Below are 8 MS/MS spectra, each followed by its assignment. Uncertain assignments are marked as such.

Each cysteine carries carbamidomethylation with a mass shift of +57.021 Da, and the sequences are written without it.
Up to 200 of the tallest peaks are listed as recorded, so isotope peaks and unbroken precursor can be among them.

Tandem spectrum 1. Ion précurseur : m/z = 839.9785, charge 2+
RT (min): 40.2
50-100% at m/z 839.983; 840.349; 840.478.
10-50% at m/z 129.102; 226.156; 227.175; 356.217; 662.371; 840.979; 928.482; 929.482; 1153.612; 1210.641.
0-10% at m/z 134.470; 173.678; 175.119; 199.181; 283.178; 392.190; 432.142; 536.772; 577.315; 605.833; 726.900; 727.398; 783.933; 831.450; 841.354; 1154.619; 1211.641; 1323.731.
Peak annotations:
m/z 175.12: y1
m/z 199.18: a2
m/z 226.16: internal PK
m/z 227.18: b2
m/z 283.18: internal GPK
m/z 356.22: b3
m/z 577.32: y10(2+)
m/z 605.83: y11(2+)
m/z 662.37: y12(2+)
m/z 726.90: y13(2+)
m/z 727.40: y13(2+) iso1
m/z 831.45: prec-17(2+)
m/z 928.48: y8
m/z 929.48: y8 iso1
m/z 1153.61: y10
m/z 1154.62: y10 iso1
m/z 1210.64: y11
m/z 1211.64: y11 iso1
m/z 1323.73: y12
Peptide call: LLELGPKPEVAQQTR, 90%
Precursor error: +0.6 ppm
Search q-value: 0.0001
Protein's organism: Homo sapiens
Residues the ladder does not order: P6-K7, P8-T14

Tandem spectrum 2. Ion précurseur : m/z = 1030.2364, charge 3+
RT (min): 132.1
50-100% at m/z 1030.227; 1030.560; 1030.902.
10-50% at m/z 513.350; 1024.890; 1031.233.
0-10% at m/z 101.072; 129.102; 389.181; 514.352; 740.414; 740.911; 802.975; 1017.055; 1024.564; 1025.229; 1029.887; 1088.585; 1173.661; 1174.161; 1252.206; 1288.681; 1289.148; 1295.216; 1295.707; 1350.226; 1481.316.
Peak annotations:
m/z 513.35: y4
m/z 514.35: y4 iso1
m/z 802.98: y14(2+)
m/z 1017.06: y18(2+)
m/z 1024.56: prec-17(3+)
m/z 1030.23: prec(3+)
m/z 1030.56: prec(3+) iso1
m/z 1030.90: prec(3+) iso2
m/z 1031.23: prec(3+) iso3
m/z 1173.66: y21(2+)
m/z 1174.16: y21(2+) iso1
m/z 1288.68: b25(2+)
m/z 1295.22: y24(2+)
Peptide call: KEGNASGVSLLEALDTILPPTRPTDKPLR, 60%

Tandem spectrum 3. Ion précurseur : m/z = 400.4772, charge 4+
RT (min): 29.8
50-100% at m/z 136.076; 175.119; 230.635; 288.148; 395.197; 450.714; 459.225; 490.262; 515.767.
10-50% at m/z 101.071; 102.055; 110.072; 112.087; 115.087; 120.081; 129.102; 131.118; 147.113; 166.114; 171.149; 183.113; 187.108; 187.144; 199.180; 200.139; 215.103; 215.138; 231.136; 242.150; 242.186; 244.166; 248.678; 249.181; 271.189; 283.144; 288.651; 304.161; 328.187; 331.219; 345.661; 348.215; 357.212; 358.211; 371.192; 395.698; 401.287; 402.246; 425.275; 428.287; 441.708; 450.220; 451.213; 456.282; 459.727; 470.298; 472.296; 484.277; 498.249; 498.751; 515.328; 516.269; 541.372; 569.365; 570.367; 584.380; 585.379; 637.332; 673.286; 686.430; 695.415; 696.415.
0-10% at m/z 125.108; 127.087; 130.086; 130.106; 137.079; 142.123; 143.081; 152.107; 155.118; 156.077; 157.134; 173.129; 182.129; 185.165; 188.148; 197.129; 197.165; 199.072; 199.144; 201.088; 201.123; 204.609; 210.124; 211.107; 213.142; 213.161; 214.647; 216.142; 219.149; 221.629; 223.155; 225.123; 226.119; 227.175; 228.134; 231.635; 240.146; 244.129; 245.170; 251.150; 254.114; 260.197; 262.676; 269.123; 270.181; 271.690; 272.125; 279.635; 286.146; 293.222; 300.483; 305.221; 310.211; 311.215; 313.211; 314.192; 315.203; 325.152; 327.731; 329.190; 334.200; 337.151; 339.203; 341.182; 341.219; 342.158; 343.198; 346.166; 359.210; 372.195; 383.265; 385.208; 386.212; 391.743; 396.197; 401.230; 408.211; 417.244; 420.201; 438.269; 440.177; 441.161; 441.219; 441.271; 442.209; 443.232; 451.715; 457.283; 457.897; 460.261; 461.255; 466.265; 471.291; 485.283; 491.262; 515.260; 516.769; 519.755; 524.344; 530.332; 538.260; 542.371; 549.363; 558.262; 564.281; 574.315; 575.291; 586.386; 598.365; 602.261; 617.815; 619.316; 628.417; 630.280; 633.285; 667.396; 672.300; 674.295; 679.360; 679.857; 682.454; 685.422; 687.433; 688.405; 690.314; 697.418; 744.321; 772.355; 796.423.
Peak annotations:
m/z 101.07: imm. Q
m/z 102.06: imm. E
m/z 112.09: imm. R-17
m/z 166.11: y2(2+)
m/z 175.12: y1
m/z 185.17: internal VL-28
m/z 187.11: internal DV-28
m/z 199.18: internal LL-28
m/z 200.14: internal QV-28
m/z 213.16: internal VL
m/z 215.10: internal DV
m/z 221.63: y3-18(2+)
m/z 227.18: internal LL
m/z 228.13: internal QV
m/z 230.64: y3(2+)
m/z 231.14: y3(2+) iso1
m/z 242.15: internal LQ
m/z 242.19: b2
m/z 244.13: internal KD
m/z 279.64: y4-17(2+)
m/z 288.15: y4(2+)
m/z 288.65: y4(2+) iso1
m/z 313.21: y2-18
m/z 314.19: y2-17
m/z 328.19: internal DVL
m/z 329.19: internal DVL iso1
m/z 331.22: y2
m/z 337.15: y5-17(2+)
m/z 339.20: b3-18
m/z 341.22: internal LQV
m/z 343.20: internal KDV
m/z 345.66: y5(2+)
m/z 346.17: y5(2+) iso1
m/z 357.21: b3
m/z 395.20: y6(2+)
m/z 395.70: y6(2+) iso1
m/z 396.20: y6(2+) iso2
m/z 428.29: a4
m/z 438.27: b4-18
m/z 441.27: internal DVLL
m/z 443.23: y3-17
m/z 450.22: y7-18(2+)
m/z 450.71: y7-17(2+)
m/z 451.21: y7-17(2+) iso1
m/z 451.72: y7-17(2+) iso2
m/z 456.28: b4
m/z 457.28: b4 iso1
m/z 459.23: y7(2+)
m/z 459.73: y7(2+) iso1
m/z 460.26: y3
m/z 515.77: y8(2+)
m/z 516.27: y8(2+) iso1
m/z 516.77: y8(2+) iso2
m/z 541.37: a5
m/z 542.37: a5 iso1
m/z 558.26: y4-17
m/z 569.37: b5
m/z 570.37: b5 iso1
m/z 575.29: y4
m/z 672.30: y5-18
m/z 673.29: y5-17
m/z 674.30: y5-17 iso1
m/z 679.36: y11(2+)
m/z 682.45: b6
m/z 690.31: y5
m/z 772.36: y6-17
Peptide call: LKDVLLQVDDERR, 99%
Precursor error: +0.6 ppm
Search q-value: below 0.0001
Protein's organism: Homo sapiens
Residues the ladder does not order: L1-K2

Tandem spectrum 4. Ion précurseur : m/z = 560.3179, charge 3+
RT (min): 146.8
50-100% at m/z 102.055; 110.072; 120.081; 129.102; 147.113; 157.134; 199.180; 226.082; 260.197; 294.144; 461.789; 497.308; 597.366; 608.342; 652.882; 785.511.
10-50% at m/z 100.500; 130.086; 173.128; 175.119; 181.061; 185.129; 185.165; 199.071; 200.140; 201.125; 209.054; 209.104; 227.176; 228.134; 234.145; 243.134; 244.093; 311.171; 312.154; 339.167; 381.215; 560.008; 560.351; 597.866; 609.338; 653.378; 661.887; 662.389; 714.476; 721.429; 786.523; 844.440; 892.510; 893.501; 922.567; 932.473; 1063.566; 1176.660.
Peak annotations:
m/z 102.06: a1
m/z 110.07: imm. H
m/z 129.10: y1-18
m/z 130.09: y1-17
m/z 147.11: y1
m/z 157.13: internal LA-28
m/z 173.13: internal SL-28
m/z 185.13: internal LA
m/z 199.18: internal II-28
m/z 200.14: internal NI-28
m/z 201.13: internal SL
m/z 209.10: internal AH
m/z 226.08: b2-18
m/z 227.18: internal II
m/z 228.13: internal NI
m/z 243.13: internal IE
m/z 244.09: b2
m/z 260.20: y2
m/z 339.17: b3-18
m/z 461.79: y8(2+)
m/z 497.31: y9(2+)
m/z 597.37: y11(2+)
m/z 597.87: y11(2+) iso1
m/z 652.88: y12-18(2+)
m/z 653.38: y12-18(2+) iso1
m/z 661.89: y12(2+)
m/z 662.39: y12(2+) iso1
m/z 714.48: y6
m/z 785.51: y7
m/z 922.57: y8
Peptide call: ENIESLAHALVEIIK, 99%
Precursor error: +1.0 ppm
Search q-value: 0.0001
Protein's organism: Homo sapiens
Residues the ladder does not order: E1-N2, S5-L6, L10-I13

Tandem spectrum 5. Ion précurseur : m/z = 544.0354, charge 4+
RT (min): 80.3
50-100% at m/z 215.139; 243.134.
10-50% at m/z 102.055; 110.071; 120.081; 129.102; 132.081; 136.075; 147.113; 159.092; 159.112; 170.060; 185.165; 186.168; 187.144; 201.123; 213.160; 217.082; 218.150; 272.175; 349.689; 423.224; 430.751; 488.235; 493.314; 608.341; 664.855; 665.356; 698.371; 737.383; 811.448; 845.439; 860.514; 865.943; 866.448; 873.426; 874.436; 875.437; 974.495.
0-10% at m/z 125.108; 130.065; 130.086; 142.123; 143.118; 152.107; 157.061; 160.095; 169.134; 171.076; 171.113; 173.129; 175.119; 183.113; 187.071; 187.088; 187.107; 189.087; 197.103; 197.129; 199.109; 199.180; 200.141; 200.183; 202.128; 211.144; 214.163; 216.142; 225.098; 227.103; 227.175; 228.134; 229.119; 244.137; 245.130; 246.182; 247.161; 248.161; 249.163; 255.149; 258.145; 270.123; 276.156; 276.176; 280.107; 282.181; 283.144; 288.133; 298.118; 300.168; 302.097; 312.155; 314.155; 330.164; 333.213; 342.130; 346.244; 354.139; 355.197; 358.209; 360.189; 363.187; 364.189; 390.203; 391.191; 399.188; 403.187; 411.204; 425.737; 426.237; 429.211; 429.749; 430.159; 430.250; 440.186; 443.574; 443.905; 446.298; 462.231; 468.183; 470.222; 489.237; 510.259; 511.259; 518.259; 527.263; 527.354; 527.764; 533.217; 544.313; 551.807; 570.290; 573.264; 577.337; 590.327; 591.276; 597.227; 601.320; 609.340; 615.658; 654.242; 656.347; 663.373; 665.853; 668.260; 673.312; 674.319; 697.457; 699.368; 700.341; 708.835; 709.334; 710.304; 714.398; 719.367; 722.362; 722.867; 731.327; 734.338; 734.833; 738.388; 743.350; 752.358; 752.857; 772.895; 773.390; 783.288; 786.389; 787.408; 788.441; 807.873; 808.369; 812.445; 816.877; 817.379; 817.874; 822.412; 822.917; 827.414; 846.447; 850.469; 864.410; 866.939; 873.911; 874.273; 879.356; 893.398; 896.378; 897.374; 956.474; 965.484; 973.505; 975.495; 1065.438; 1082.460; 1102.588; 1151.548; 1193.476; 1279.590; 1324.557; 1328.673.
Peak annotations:
m/z 102.06: imm. E
m/z 110.07: imm. H
m/z 129.10: y1-18
m/z 130.09: y1-17
m/z 136.08: imm. Y
m/z 147.11: y1
m/z 187.14: a2
m/z 197.13: b2-18
m/z 215.14: b2
m/z 216.14: b2 iso1
m/z 246.18: y2
m/z 312.16: b3-18
m/z 330.16: b3
m/z 333.21: y3
m/z 342.13: internal DPE
m/z 355.20: internal PEK
m/z 443.57: y11(3+)
m/z 443.91: y11(3+) iso1
m/z 446.30: y4
m/z 470.22: internal DPEK
m/z 518.26: internal PEKY
m/z 551.81: y9(2+)
m/z 577.34: y5
m/z 656.35: y11-17(2+)
m/z 664.86: y11(2+)
m/z 665.36: y11(2+) iso1
m/z 665.85: y11(2+) iso2
m/z 714.40: y6
m/z 722.36: y12(2+)
m/z 722.87: y12(2+) iso1
m/z 772.90: y13(2+)
m/z 773.39: y13(2+) iso1
m/z 811.45: y7
m/z 812.45: y7 iso1
m/z 827.41: b8-18
m/z 864.41: b15(2+)
m/z 865.94: y15(2+)
m/z 866.45: y15(2+) iso1
Peptide call: LTDISVTDPEKYPHMLSVK, 99%
Precursor error: -0.5 ppm
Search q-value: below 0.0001
Protein's organism: Homo sapiens
Residues the ladder does not order: L1-T2, S5-V6, P9-E10, K11-Y12

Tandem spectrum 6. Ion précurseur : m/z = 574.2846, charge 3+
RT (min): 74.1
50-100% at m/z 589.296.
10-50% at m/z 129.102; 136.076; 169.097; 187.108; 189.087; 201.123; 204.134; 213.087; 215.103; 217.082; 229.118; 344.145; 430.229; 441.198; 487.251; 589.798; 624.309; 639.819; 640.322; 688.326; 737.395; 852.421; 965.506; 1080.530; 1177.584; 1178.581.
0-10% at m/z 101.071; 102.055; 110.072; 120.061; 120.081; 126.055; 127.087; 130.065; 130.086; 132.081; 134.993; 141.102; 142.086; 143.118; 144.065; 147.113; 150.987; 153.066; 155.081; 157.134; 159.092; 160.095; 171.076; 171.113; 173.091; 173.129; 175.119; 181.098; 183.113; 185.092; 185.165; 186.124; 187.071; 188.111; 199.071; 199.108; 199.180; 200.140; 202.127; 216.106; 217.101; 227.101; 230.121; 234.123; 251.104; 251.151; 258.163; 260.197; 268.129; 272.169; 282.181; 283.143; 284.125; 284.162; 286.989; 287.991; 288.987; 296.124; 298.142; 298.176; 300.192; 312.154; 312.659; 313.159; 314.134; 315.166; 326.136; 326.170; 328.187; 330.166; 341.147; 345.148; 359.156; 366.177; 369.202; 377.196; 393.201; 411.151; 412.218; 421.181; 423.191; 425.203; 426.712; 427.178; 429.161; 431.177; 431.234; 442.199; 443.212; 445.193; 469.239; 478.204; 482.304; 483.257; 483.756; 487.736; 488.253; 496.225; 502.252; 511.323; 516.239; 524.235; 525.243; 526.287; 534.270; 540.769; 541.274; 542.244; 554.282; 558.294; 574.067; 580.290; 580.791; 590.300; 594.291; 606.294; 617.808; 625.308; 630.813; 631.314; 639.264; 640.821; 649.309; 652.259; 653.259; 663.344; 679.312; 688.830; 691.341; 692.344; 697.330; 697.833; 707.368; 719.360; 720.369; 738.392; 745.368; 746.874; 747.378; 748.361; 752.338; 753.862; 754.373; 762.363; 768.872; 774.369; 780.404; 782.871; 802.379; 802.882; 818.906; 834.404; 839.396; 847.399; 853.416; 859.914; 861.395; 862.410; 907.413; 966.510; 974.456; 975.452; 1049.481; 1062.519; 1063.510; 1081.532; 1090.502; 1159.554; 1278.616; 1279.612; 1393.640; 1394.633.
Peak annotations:
m/z 102.06: imm. E
m/z 110.07: imm. H
m/z 127.09: internal GP-28
m/z 129.10: y1-18
m/z 130.09: y1-17
m/z 147.11: y1
m/z 155.08: internal GP
m/z 171.11: internal TP-28
m/z 181.10: internal TP-18
m/z 185.09: internal PD-28
m/z 186.12: y2-18
m/z 187.07: internal EG
m/z 187.11: a2
m/z 188.11: a2 iso1
m/z 189.09: internal DT-28
m/z 199.07: internal DT-18
m/z 199.11: internal TP
m/z 201.12: internal DI-28
m/z 202.13: internal DI-28 iso1
m/z 204.13: y2
m/z 213.09: internal PD
m/z 215.10: b2
m/z 216.11: b2 iso1
m/z 217.08: internal DT
m/z 227.10: internal PE
m/z 229.12: internal DI
m/z 230.12: internal DI iso1
m/z 251.15: internal IH
m/z 284.13: internal GPE
m/z 296.12: internal DTP-18
m/z 300.19: a3
m/z 312.15: internal IDT-18
m/z 312.66: y6(2+)
m/z 313.16: y6(2+) iso1
m/z 314.13: internal DTP
m/z 315.17: y3-18
m/z 326.17: internal PDI
m/z 328.19: b3
m/z 330.17: internal IDT
m/z 341.15: internal GPEG
m/z 344.15: internal DID
m/z 345.15: internal DID iso1
m/z 366.18: internal DIH
m/z 369.20: y7(2+)
m/z 412.22: y4-18
m/z 421.18: internal HGPE
m/z 425.20: b4-18
m/z 426.71: y8(2+)
m/z 429.16: internal DTPD
m/z 430.23: y4
m/z 431.23: y4 iso1
m/z 441.20: internal PDID
m/z 442.20: internal PDID iso1
m/z 443.21: b4
m/z 445.19: internal DIDT
m/z 469.24: y5-18
m/z 483.26: y9(2+)
m/z 483.76: y9(2+) iso1
m/z 487.25: y5
m/z 488.25: y5 iso1
m/z 540.77: y10(2+)
m/z 541.27: y10(2+) iso1
m/z 554.28: internal PDIDI
m/z 580.29: y11-18(2+)
m/z 580.79: y11-18(2+) iso1
m/z 589.30: y11(2+)
m/z 589.80: y11(2+) iso1
m/z 590.30: y11(2+) iso2
m/z 606.29: y6-18
m/z 624.31: y6
m/z 625.31: y6 iso1
m/z 630.81: y12-18(2+)
m/z 631.31: y12-18(2+) iso1
m/z 639.82: y12(2+)
m/z 640.32: y12(2+) iso1
m/z 640.82: y12(2+) iso2
m/z 688.33: y13-18(2+)
m/z 688.83: y13-18(2+) iso1
m/z 691.34: internal PDIDIH
m/z 692.34: internal PDIDIH iso1
m/z 697.33: y13(2+)
m/z 697.83: y13(2+) iso1
m/z 737.40: y7
m/z 738.39: y7 iso1
m/z 745.37: y14-17(2+)
m/z 802.38: y15-18(2+)
m/z 802.88: y15-18(2+) iso1
m/z 834.40: y8-18
m/z 852.42: y8
m/z 965.51: y9
m/z 966.51: y9 iso1
m/z 1062.52: y10-18
m/z 1080.53: y10
m/z 1081.53: y10 iso1
m/z 1177.58: y11
m/z 1178.58: y11 iso1
Peptide call: VDIDTPDIDIHGPEGK, 99%
Precursor error: +0.2 ppm
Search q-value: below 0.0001
Protein's organism: Homo sapiens
Residues the ladder does not order: V1-D2, P13-E14

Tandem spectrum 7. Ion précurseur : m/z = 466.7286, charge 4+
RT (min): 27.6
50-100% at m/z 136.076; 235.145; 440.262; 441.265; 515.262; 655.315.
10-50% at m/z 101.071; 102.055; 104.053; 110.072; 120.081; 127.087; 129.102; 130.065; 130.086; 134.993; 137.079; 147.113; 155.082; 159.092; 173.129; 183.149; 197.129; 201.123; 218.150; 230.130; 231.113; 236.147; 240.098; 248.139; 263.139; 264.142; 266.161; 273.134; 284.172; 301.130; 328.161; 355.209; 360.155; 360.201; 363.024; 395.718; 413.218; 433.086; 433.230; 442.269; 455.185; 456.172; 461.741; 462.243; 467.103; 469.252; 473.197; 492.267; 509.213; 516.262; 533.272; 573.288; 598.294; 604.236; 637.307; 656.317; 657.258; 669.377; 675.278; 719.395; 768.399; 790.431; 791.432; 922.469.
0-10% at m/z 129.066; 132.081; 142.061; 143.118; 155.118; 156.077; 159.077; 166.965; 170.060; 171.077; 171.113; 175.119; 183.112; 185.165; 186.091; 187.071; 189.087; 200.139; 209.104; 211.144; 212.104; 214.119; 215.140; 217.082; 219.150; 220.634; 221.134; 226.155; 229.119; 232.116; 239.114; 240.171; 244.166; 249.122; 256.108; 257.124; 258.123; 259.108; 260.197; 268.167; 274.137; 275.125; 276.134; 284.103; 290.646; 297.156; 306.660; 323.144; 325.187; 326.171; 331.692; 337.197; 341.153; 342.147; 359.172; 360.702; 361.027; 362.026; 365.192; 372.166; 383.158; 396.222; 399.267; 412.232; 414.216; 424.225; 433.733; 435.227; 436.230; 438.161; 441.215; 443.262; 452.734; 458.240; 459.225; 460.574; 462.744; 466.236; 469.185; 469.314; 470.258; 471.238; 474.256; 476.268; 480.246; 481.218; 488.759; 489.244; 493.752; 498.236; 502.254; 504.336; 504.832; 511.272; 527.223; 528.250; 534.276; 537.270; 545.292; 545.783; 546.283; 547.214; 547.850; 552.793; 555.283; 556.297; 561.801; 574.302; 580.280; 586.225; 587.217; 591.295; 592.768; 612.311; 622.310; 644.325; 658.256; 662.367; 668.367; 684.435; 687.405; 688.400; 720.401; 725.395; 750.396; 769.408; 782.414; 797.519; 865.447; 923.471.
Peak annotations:
m/z 101.07: a1
m/z 104.05: imm. M
m/z 110.07: imm. H
m/z 129.10: y1-18
m/z 130.09: y1-17
m/z 147.11: y1
m/z 159.09: imm. W
m/z 200.14: y2-18
m/z 201.12: y2-17
m/z 218.15: y2
m/z 239.11: b2-18
m/z 240.10: b2-17
m/z 257.12: b2
m/z 326.17: y9(3+)
m/z 331.69: y6(2+)
m/z 337.20: y3-18
m/z 355.21: y3
m/z 360.20: y7(2+)
m/z 360.70: y7(2+) iso1
m/z 365.19: internal GGLH
m/z 372.17: internal NWA
m/z 395.72: y8(2+)
m/z 396.22: y8(2+) iso1
m/z 455.19: b4-18
m/z 456.17: b4-17
m/z 471.24: internal AVNW
m/z 473.20: b4
m/z 474.26: y4-18
m/z 480.25: y9-17(2+)
m/z 488.76: y9(2+)
m/z 492.27: y4
m/z 537.27: y10-17(2+)
m/z 545.78: y10(2+)
m/z 546.28: y10(2+) iso1
m/z 586.23: b5-18
m/z 587.22: b5-17
m/z 604.24: b5
m/z 657.26: b6-18
m/z 658.26: b6-18 iso1
m/z 662.37: y6
m/z 675.28: b6
m/z 719.40: y7
m/z 720.40: y7 iso1
m/z 790.43: y8
m/z 791.43: y8 iso1
Peptide call: QQTDMAVNWAGGLHHAK, 99%
Precursor error: +0.4 ppm
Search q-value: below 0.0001
Protein's organism: Homo sapiens
Residues the ladder does not order: T3-D4, G12-L13

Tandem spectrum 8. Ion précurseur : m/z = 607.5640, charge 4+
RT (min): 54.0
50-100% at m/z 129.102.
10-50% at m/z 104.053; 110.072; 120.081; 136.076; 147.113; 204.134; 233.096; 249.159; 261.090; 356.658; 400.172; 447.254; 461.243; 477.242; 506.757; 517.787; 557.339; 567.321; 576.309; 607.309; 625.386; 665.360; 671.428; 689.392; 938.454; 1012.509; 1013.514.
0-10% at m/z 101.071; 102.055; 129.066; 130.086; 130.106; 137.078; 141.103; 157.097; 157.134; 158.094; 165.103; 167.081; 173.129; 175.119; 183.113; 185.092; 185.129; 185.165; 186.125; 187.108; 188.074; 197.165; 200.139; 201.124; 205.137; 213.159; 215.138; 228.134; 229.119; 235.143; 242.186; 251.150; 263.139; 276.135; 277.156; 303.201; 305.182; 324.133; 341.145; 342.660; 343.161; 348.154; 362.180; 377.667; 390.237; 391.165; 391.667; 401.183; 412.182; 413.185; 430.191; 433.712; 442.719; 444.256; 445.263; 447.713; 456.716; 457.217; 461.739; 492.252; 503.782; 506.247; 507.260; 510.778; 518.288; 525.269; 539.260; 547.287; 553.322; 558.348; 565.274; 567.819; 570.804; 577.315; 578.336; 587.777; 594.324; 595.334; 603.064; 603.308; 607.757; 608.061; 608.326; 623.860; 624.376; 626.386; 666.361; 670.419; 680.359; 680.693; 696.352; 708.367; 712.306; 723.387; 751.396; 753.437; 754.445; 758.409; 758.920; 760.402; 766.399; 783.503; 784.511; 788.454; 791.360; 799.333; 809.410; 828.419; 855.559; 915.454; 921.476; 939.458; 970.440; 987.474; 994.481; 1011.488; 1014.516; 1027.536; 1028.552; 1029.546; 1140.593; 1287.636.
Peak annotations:
m/z 102.06: imm. E
m/z 104.05: imm. M
m/z 110.07: imm. H
m/z 120.08: imm. F
m/z 129.10: y1-18
m/z 130.09: y1-17
m/z 130.11: y1-18 iso1
m/z 136.08: imm. Y
m/z 137.08: imm. Y iso1
m/z 147.11: y1
m/z 157.10: internal VG
m/z 167.08: internal PS-18
m/z 173.13: internal SI-28
m/z 183.11: internal SI-18
m/z 185.09: internal PS
m/z 185.17: internal IV-28
m/z 186.13: y2-18
m/z 187.11: y2-17
m/z 201.12: internal SI
m/z 204.13: y2
m/z 205.14: y2 iso1
m/z 213.16: internal IV
m/z 233.10: a2
m/z 235.14: internal VY-28
m/z 242.19: internal LK
m/z 249.16: internal YL-28
m/z 261.09: b2
m/z 263.14: internal VY
m/z 276.14: internal AFG
m/z 277.16: internal YL
m/z 303.20: y3
m/z 348.15: internal PSY
m/z 356.66: b6(2+)
m/z 390.24: y4
m/z 391.17: b7-18(2+)
m/z 391.67: b7-18(2+) iso1
m/z 400.17: b7(2+)
m/z 447.25: y5
m/z 447.71: b8-18(2+)
m/z 456.72: b8(2+)
m/z 457.22: b8(2+) iso1
m/z 506.25: b9(2+)
m/z 506.76: y10(2+)
m/z 507.26: y10(2+) iso1
m/z 570.80: y11(2+)
m/z 576.31: y6-18
m/z 577.32: y6-18 iso1
m/z 587.78: b10(2+)
m/z 594.32: y6
m/z 603.06: prec-18(4+)
m/z 603.31: prec-17(4+)
m/z 665.36: y7
m/z 666.36: y7 iso1
m/z 680.36: y19(3+)
m/z 680.69: y19(3+) iso1
m/z 708.37: b12(2+)
m/z 712.31: b6
m/z 758.41: y14(2+)
m/z 799.33: b7
m/z 828.42: y8
m/z 915.45: y9
m/z 994.48: b9-17
m/z 1011.49: b9
m/z 1012.51: y10
m/z 1013.51: y10 iso1
m/z 1014.52: y10 iso2
m/z 1140.59: y11
m/z 1287.64: b11
Peptide call: MEKGEHSIVYLKPSYAFGSVGK, 99%
Precursor error: -1.4 ppm
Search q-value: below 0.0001
Protein's organism: Homo sapiens
Residues the ladder does not order: M1-E2, G4-H6
Another precursor seems to contribute: ETQALILAPTR (2+), giving y1 175.12, b4 430.19, y4 444.26, y5 557.34, y6 670.42, y7 783.50

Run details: The sample was obtained from Homo sapiens. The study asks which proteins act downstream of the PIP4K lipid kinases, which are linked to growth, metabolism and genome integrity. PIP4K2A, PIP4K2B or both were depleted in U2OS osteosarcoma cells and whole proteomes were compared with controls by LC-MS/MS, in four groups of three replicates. Enzyme used for proteolysis: trypsin. Instrument for these spectra: Q Exactive.